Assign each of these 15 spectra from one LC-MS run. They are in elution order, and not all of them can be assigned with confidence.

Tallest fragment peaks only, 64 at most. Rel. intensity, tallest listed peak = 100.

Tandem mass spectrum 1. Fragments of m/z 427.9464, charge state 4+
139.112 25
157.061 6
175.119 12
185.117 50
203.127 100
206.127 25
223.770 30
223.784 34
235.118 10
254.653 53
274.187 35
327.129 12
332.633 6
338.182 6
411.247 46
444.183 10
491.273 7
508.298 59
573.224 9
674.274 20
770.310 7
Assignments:
175.119  y1 +R
274.187  y2 +V
411.247  y3 +H
206.127  y3++
508.298  y4 +P
254.653  y4++
491.273  y4-NH3
235.118  PH internal
327.129  DPN internal
444.183  DRGD internal
Rank 1: SNTEDRGDPNDPHVR
ID confidence: fairly high
Next best: none close
PTMs: none | Neutral mass: 1707.756 Da

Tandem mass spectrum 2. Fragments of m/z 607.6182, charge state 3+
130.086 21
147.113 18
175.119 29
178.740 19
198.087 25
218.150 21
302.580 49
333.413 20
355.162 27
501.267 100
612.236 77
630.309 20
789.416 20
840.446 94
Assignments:
147.113  y1 +K
218.150  y2 +A
501.267  y5 +PGE
630.309  y6 +E
840.446  y8 +PL
612.236  b6
130.086  y1-NH3
355.162  PGEA internal
Rank 1: SSHGENPGSQPLEPGEAK
ID confidence: fairly high
Next best: none close
PTMs: none | Neutral mass: 1819.833 Da

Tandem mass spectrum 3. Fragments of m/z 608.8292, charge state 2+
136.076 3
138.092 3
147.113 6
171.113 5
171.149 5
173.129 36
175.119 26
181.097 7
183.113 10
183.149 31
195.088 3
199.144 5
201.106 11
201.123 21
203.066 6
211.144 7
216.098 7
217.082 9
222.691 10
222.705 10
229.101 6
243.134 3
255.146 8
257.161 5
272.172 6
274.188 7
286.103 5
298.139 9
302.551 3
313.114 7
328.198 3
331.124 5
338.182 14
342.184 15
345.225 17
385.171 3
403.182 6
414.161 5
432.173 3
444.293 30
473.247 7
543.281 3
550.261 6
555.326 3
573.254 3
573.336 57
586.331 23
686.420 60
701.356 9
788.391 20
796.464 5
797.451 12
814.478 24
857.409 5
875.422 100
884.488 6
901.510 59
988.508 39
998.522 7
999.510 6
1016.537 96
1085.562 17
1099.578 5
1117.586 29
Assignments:
175.119  y1 +R
274.188  y2 +V
345.225  y3 +A
444.293  y4 +V
573.336  y5 +E
686.420  y6 +I
814.478  y7 +Q
901.510  y8 +S
1016.537  y9 +D
1117.586  y10 +T
201.123  b2 +VT
403.182  b4 +DS
257.161  y2-NH3
328.198  y3-NH3
555.326  y5-H2O
796.464  y7-H2O
797.451  y7-NH3
884.488  y8-NH3
998.522  y9-H2O
999.510  y9-NH3
1099.578  y10-H2O
183.113  b2-H2O
298.139  b3-H2O
385.171  b4-H2O
173.129  a2
171.113  VA internal
203.066  DS internal
216.098  SQ internal
217.082  TD internal
243.134  IE internal
313.114  DSQ-H2O internal
331.124  DSQ internal
432.173  TDSQ internal
Rank 1: VTDSQIEVAVR
ID confidence: high
Next best: none close
PTMs: none | Neutral mass: 1215.644 Da

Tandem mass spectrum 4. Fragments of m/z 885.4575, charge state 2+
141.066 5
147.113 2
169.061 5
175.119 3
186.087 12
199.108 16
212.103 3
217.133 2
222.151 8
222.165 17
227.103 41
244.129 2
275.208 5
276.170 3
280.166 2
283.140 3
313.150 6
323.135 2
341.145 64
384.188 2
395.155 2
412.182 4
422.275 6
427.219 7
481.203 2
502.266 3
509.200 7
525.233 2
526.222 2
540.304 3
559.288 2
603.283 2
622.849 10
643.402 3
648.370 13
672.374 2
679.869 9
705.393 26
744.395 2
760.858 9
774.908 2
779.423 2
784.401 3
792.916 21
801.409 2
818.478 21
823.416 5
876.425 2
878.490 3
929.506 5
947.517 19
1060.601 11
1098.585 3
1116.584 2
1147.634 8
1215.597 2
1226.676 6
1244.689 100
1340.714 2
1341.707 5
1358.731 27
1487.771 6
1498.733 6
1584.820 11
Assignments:
147.113  y1 +K
275.208  y2 +K
422.275  y3 +F
648.370  y5 +PE
705.393  y6 +G
818.478  y7 +L
947.517  y8 +E
1060.601  y9 +I
1147.634  y10 +S
1244.689  y11 +P
622.849  y11++
1358.731  y12 +N
679.869  y12++
1487.771  y13 +E
744.395  y13++
1584.820  y14 +P
792.916  y14++
186.087  b2 +AN
283.140  b3 +P
412.182  b4 +E
526.222  b5 +N
929.506  y8-H2O
1226.676  y11-H2O
1340.714  y12-H2O
1341.707  y12-NH3
784.401  y14-NH3++
169.061  b2-NH3
395.155  b4-NH3
509.200  b5-NH3
384.188  a4
199.108  PE-CO internal
212.103  NP internal
227.103  PE internal
276.170  FK internal
323.135  NPE-H2O internal
341.145  NPE internal
427.219  PSIE internal
502.266  PEFK internal
525.233  PENPS internal
540.304  PSIEL internal
Rank 1: ANPENPSIELGPEFKK
ID confidence: high
Next best: none close
PTMs: none | Neutral mass: 1768.900 Da

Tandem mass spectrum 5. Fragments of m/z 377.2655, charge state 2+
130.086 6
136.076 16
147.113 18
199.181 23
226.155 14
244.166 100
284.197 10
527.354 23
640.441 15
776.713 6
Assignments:
147.113  y1 +K
244.166  y2 +P
527.354  y5 +GII
640.441  y6 +I
284.197  b3 +LIG
130.086  y1-NH3
226.155  y2-H2O
199.181  a2
Rank 1: LIGIIPK
ID confidence: low
Next best: ILGLLPK [low]
Neutral mass: 752.516 Da

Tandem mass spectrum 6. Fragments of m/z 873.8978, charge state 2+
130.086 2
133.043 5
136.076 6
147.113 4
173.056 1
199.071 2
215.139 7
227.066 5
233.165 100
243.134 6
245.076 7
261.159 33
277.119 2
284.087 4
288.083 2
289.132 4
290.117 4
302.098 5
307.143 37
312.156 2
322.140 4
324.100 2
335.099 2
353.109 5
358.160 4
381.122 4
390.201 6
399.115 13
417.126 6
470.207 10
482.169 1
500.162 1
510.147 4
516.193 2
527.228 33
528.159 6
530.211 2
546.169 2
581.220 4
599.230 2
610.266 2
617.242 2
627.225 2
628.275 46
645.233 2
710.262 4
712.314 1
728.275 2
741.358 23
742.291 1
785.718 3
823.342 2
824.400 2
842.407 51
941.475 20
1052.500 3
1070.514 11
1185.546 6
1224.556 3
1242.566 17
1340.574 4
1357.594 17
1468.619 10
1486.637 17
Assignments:
147.113  y1 +K
307.143  y2 +C[Carbamidomethyl]
470.207  y3 +Y
527.228  y4 +G
628.275  y5 +T
741.358  y6 +L
842.407  y7 +T
941.475  y8 +V
1070.514  y9 +E
1185.546  y10 +D
1242.566  y11 +G
1357.594  y12 +D
1486.637  y13 +E
261.159  b2 +FL
390.201  b3 +E
130.086  y1-NH3
289.132  y2-H2O
290.117  y2-NH3
610.266  y5-H2O
824.400  y7-H2O
1052.500  y9-H2O
1224.556  y11-H2O
1340.574  y12-NH3
1468.619  y13-H2O
233.165  a2
173.056  DG internal
215.139  TL internal
227.066  ED-H2O internal
243.134  LE internal
245.076  ED internal
284.087  EDG-H2O internal
288.083  DGD internal
302.098  EDG internal
322.140  TGY internal
324.100  YC[Carbamidomethyl] internal
358.160  LED internal
381.122  GYC[Carbamidomethyl] internal
417.126  EDGD internal
482.169  TGYC[Carbamidomethyl] internal
133.043  Imm-C(cam)
136.076  Imm-Y
Rank 1: FLEDGDEVTLTGYC[Carbamidomethyl]K
ID confidence: high
Next best: none close
PTMs: carbamidomethylation on C14 | Neutral mass: 1745.781 Da

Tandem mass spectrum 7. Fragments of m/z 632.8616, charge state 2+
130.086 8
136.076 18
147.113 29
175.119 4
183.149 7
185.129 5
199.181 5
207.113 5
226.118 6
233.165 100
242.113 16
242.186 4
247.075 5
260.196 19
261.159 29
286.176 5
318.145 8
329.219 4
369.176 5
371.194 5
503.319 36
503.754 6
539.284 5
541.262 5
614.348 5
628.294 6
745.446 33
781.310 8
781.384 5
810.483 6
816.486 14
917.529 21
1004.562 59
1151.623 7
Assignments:
147.113  y1 +K
260.196  y2 +L
503.319  y5 +GSV
745.446  y7 +LE
816.486  y8 +A
917.529  y9 +T
1004.562  y10 +S
1151.623  y11 +F
261.159  b2 +IF
130.086  y1-NH3
242.186  y2-H2O
614.348  y6-H2O
233.165  a2
185.129  AL internal
286.176  TAL internal
371.194  ALEG internal
Rank 1: IFSTALEGSVLK
ID confidence: high
Next best: none close
PTMs: none | Neutral mass: 1263.709 Da

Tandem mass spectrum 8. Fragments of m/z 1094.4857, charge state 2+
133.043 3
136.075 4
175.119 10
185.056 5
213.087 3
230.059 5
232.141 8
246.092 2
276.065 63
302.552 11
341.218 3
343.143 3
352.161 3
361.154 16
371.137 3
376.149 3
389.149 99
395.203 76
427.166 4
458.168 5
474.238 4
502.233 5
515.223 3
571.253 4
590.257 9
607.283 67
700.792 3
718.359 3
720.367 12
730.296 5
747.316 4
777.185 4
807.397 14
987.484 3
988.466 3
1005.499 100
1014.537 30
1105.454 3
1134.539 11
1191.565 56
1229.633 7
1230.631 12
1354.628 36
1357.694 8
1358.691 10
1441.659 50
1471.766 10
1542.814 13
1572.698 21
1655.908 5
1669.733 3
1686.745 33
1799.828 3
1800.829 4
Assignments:
175.119  y1 +R
232.141  y2 +G
395.203  y3 +Y
607.283  y5 +PD
720.367  y6 +L
807.397  y7 +S
1005.499  y9 +PT
1134.539  y10 +E
1191.565  y11 +G
1354.628  y12 +Y
1441.659  y13 +S
1572.698  y14 +M
1686.745  y15 +N
1799.828  y16 +I
276.065  b2 +C[Carbamidomethyl]D
389.149  b3 +L
502.233  b4 +I
747.316  b6 +NM
590.257  y5-NH3
987.484  y9-H2O
988.466  y9-NH3
371.137  b3-H2O
730.296  b6-NH3
133.043  a1
361.154  a3
474.238  a4
213.087  PD internal
246.092  NM internal
341.218  LIN internal
376.149  PDY internal
136.075  Imm-Y
1800.829  y16 isotope
Rank 1: C[Carbamidomethyl]DLINMSYGEPTSLPDYGR
ID confidence: high
Next best: none close
PTMs: carbamidomethylation on C1 | Neutral mass: 2186.957 Da

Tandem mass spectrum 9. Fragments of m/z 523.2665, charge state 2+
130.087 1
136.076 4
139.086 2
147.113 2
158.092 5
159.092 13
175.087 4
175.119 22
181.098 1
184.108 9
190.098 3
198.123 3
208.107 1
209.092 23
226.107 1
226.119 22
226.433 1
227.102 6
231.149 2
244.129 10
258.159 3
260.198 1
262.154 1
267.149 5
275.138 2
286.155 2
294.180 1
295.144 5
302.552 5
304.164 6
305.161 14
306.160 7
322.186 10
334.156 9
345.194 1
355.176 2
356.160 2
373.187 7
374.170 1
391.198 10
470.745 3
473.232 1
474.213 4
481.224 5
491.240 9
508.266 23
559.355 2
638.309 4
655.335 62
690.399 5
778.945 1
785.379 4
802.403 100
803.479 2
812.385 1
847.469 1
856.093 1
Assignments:
175.119  y1 +R
322.186  y2 +F
508.266  y3 +W
655.335  y4 +F
802.403  y5 +F
244.129  b2 +DK
391.198  b3 +F
158.092  y1-NH3
305.161  y2-NH3
491.240  y3-NH3
638.309  y4-NH3
785.379  y5-NH3
226.119  b2-H2O
227.102  b2-NH3
373.187  b3-H2O
374.170  b3-NH3
267.149  FF-CO internal
295.144  FF internal
306.160  FW-CO internal
334.156  FW internal
481.224  FFW internal
159.092  Imm-W
Rank 1: DKFFWFR
ID confidence: high
Next best: none close
PTMs: none | Neutral mass: 1044.518 Da

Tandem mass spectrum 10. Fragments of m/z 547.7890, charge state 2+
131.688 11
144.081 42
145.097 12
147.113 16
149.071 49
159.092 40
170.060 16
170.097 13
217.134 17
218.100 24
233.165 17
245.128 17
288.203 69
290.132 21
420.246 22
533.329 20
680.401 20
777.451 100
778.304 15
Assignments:
147.113  y1 +K
420.246  y4 +SSV
533.329  y5 +I
680.401  y6 +F
777.451  y7 +P
290.132  a2
217.134  PF-CO internal
245.128  PF internal
159.092  Imm-W
Rank 1: WMPFISSVK
ID confidence: high
Next best: none close
PTMs: none | Neutral mass: 1093.563 Da

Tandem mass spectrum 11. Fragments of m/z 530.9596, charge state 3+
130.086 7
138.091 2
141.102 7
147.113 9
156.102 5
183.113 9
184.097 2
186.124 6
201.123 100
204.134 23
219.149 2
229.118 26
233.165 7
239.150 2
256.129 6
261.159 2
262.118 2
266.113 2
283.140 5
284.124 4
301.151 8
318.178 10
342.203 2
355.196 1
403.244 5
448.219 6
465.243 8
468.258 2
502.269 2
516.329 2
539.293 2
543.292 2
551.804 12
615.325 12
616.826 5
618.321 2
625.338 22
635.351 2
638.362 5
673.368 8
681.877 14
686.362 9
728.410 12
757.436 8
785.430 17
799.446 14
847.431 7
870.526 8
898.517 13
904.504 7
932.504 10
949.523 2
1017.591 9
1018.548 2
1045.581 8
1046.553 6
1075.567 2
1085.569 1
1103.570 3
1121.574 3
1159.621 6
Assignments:
147.113  y1 +K
204.134  y2 +G
318.178  y3 +N
465.243  y4 +F
635.351  y6 +AV
847.431  y8 +PD
502.269  y9++ +R
551.804  y10++ +V
625.338  y11++ +F
681.877  y12++ +L
229.118  b2 +DL
342.203  b3 +L
130.086  y1-NH3
186.124  y2-H2O
301.151  y3-NH3
448.219  y4-NH3
618.321  y6-NH3
1085.569  y10-NH3
543.292  y10-NH3++
616.826  y11-NH3++
673.368  y12-NH3++
201.123  a2
233.165  LF-CO internal
261.159  LF internal
262.118  FN internal
284.124  PDA internal
403.244  FVR internal
468.258  VRPD internal
516.329  LFVR internal
Rank 1: DLLFVRPDAVFNGK
ID confidence: high
Next best: none close
PTMs: none | Neutral mass: 1589.857 Da

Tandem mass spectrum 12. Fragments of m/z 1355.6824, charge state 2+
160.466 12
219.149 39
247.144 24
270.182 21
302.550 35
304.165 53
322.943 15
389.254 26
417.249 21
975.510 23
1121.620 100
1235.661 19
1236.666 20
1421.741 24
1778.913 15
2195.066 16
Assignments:
1121.620  y10
1235.661  y11 +N
1421.741  y12 +W
247.144  b2 +FV
304.165  b3 +G
417.249  b4 +I
219.149  a2
389.254  a4
270.182  VGI internal
1236.666  y11 isotope
Rank 1: FVGIVNGMDVQEWNPSTDKYIAVK
ID confidence: fairly high
Next best: none close
PTMs: none | Neutral mass: 2709.350 Da

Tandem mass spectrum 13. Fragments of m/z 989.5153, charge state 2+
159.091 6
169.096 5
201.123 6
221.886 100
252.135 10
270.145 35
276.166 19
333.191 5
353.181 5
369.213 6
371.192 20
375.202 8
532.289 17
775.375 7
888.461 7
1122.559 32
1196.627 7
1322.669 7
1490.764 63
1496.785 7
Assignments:
333.191  y2 +WK
532.289  y5 +AGA
775.375  y7 +QD
888.461  y8 +L
1122.559  y10 +SF
1322.669  y12 +SI
1490.764  y14 +PA
169.096  b2-H2O
270.145  b3-H2O
369.213  b4-H2O
201.123  TV internal
159.091  Imm-W
Rank 1: VSTVTPASISFLQDAGAWK
ID confidence: fairly high
Next best: none close
PTMs: none | Neutral mass: 1977.016 Da

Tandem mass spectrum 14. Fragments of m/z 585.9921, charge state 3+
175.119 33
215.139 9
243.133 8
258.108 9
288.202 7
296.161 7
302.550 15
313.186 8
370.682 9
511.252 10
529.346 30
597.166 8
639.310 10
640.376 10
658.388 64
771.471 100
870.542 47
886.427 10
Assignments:
175.119  y1 +R
288.202  y2 +L
529.346  y4 +QI
658.388  y5 +E
771.471  y6 +L
870.542  y7 +V
313.186  b3 +QAI
886.427  b9
640.376  y5-H2O
296.161  b3-NH3
511.252  b5-H2O
639.310  b7-H2O
215.139  IE-CO internal
243.133  IE internal
258.108  EQ internal
Rank 1: QAIESAGTQVLEQILR
ID confidence: fairly high
Next best: none close
PTMs: none | Neutral mass: 1754.954 Da

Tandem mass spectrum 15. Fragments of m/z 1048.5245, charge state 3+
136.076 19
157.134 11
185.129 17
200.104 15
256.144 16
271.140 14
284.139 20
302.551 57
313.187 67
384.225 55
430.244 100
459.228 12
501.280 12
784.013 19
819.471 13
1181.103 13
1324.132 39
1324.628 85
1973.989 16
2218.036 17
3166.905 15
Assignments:
430.244  y3 +PWK
501.280  y4 +A
1973.989  y17
1324.132  y24++
185.129  b2 +LA
313.187  b3 +Q
384.225  b4 +A
157.134  a2
200.104  AQ internal
256.144  PW-CO internal
271.140  AQA internal
284.139  PW internal
1324.628  y24++ isotope
Rank 1: LAQAIGDDSEAVVC[Carbamidomethyl]ATGFRPGWDLLAPWK
ID confidence: fairly high
Next best: none close
PTMs: carbamidomethylation on C14 | Neutral mass: 3142.552 Da

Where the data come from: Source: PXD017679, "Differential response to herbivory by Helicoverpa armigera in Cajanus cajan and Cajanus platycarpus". Organism: Cajanus cajan. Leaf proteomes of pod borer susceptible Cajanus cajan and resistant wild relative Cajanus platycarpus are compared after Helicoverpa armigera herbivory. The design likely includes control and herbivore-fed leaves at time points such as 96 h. Conditions of this sample: material: leaf. Proteins were cut into peptides with trypsin. Instrument: Q Exactive HF.